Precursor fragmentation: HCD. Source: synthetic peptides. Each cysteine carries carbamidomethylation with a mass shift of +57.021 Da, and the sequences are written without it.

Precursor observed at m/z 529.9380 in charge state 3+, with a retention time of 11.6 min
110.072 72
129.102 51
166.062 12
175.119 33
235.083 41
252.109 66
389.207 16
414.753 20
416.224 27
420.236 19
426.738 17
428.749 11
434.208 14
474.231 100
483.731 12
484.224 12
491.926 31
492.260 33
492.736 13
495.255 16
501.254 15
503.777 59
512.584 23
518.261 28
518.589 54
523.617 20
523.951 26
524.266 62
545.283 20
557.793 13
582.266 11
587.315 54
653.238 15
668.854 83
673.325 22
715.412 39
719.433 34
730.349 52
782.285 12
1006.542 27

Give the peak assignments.
imm H 110.072
y1 175.119
b2-NH3 235.083
b2 252.109
internal-PGHK 420.236
y7++ 426.738
y4 474.231
y14+++ 491.926
y14+++ isotope 492.260
b10-NH3++ 492.736
b10++ 501.254
y9++ 503.777
precursor-NH3+++ 524.266
b11++ 557.793
b6 582.266
y5 587.315
y13++ 668.854
y6 715.412
y9 1006.542

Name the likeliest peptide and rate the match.
1) NHGSSVPGHKIPSDR, high